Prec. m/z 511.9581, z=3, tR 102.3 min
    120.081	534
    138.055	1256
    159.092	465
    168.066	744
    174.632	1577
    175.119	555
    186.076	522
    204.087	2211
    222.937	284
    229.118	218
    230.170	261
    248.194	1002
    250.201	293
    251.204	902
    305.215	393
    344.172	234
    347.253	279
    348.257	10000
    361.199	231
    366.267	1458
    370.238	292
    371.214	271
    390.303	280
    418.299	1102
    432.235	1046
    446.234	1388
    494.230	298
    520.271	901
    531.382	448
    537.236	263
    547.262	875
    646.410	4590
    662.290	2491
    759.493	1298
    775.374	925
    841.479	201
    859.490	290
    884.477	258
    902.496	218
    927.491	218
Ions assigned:
ion	m/z
imm. W	159.092
y(1)+	175.119
intact tag	305.215
y(2)-NH3+	344.172
y(2)+	361.199
a(1)+	390.303
b(1)+	418.299
y(3)+	432.235
b(2)+	531.382
y(4)+	547.262
b(3)+	646.410
y(5)+	662.290
b(4)+	759.493
y(6)+	775.374
Sequence: (tmtpro)-ILDLIDDAWR (almost certain, 99%)
Elemental formula: C64[13C]7H113N15[15N]2O20; Theoretical neutral mass: 1532.8523 Da; Taxon: Rattus norvegicus; Neutral mass: 1532.852 Da

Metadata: Organism: Rattus norvegicus. Experimental condition: material: hippocampus; time: aged (70 weeks old at start); tmt mix: ethanol gavage and water gavage rats; fraction: 8. The protease here was trypsin. Spectra from Q Exactive HF.